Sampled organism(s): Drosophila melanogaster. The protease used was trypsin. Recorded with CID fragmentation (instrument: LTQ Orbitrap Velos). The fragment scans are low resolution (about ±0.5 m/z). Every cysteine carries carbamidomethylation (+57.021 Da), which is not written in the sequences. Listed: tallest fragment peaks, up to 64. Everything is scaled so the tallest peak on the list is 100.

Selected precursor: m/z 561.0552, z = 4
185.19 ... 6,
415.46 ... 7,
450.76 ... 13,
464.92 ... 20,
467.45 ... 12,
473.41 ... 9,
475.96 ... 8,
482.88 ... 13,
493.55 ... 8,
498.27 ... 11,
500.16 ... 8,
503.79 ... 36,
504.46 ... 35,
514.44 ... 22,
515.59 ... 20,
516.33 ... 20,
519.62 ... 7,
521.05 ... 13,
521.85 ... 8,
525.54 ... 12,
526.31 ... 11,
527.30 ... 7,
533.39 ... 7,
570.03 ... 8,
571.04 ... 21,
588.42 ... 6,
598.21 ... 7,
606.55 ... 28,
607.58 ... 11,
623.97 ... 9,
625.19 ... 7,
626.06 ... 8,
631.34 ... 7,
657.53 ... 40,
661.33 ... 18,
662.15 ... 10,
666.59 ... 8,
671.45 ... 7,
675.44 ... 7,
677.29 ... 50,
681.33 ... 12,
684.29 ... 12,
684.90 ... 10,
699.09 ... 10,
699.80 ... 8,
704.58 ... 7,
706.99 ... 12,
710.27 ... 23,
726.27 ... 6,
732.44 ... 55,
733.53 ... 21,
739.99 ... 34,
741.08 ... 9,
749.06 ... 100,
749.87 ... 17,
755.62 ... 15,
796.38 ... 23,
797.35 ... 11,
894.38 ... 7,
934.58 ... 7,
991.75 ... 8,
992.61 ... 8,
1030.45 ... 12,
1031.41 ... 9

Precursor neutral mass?
Neutral mass: 2240.192 Da; formula: (m/z − 1.00728) × 4.

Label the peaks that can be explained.
185.19 is a_2; 415.46 is b_7^2; 464.92 is b_8^2; 467.45 is y_7^2; 482.88 is b_13^3; 498.27 is b_4; 514.44 is b_9^2; 571.04 is b_10^2; 606.55 is b_11^2; 657.53 is y_11^2; 677.29 is y_17^3; 681.33 is y_5; 706.99 is y_12^2; 710.27 is y_18^3; 732.44 is b_6; 733.53 is b_6 M+1; 755.62 is y_13^2; 796.38 is y_6; 797.35 is y_6 M+1; 934.58 is b_16^2; 991.75 is b_17^2; 1030.45 is y_8; 1031.41 is y_8 M+1

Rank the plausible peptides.
LVERPHPVVLAPHDFCNIK (firm)

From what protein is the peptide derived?
Coatomer subunit beta (betaCOP, P45437), residues 781 to 799.

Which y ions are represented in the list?
y5, y6, y7, y8, y11, y12, y13, y17 and y18.